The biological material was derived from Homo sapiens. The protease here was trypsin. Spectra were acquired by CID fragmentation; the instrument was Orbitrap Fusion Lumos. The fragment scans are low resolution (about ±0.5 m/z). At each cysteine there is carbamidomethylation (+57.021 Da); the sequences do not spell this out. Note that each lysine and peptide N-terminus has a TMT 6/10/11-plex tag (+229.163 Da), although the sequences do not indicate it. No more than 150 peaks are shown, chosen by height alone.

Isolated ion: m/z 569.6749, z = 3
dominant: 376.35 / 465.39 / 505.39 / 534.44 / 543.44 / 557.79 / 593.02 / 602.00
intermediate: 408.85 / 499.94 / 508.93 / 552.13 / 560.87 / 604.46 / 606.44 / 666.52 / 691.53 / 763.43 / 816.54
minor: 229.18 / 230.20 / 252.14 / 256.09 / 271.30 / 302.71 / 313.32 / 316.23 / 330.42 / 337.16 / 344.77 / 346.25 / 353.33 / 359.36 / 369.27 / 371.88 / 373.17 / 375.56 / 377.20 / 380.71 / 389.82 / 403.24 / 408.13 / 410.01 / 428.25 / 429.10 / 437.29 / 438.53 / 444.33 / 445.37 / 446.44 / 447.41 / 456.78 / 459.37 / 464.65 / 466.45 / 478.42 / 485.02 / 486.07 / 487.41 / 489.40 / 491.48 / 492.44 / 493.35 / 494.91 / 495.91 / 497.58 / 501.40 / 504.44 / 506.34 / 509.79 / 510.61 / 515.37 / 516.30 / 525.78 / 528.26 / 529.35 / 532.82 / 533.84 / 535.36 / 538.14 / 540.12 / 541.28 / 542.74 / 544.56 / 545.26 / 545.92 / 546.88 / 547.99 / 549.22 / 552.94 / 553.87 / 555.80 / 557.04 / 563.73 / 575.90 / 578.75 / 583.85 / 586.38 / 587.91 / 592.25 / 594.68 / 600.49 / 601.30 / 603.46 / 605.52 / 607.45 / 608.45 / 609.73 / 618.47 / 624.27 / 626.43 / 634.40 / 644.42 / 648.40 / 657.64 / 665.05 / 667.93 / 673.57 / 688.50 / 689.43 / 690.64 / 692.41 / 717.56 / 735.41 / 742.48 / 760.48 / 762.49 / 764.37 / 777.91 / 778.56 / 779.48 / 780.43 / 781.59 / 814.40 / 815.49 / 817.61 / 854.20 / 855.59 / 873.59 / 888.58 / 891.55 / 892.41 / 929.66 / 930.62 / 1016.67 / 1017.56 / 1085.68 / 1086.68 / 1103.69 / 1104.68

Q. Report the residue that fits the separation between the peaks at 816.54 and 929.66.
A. Spacing 113.12 -> leucine or isoleucine (L/I), residue mass 113.08.

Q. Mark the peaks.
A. [(376.35, "y1"), (505.39, "y2"), (604.46, "y3"), (691.53, "y4"), (778.56, "y5"), (816.54, "b5"), (408.85, "b5(2+)"), (929.66, "b6"), (465.39, "b6(2+)"), (508.93, "b7(2+)"), (602.00, "b9(2+)"), (666.52, "b10(2+)"), (487.41, "y2-H2O"), (499.94, "b7-H2O(2+)"), (1085.68, "b8-H2O"), (543.44, "b8-H2O(2+)"), (593.02, "b9-H2O(2+)"), (377.20, "y1 M+1"), (506.34, "y2 M+1"), (605.52, "y3 M+1"), (692.41, "y4 M+1"), (779.48, "y5 M+1"), (817.61, "b5 M+1"), (930.62, "b6 M+1"), (1086.68, "b8-H2O M+1")]

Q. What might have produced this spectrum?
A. TLPFQLSSVEK, secure

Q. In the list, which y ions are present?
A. y1, y2, y3, y4 and y5.

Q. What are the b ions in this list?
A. b5, b6, b7, b9 and b10.

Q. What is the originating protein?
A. ATPase MORC2 (MORC2, Q9Y6X9), residues 507 to 517.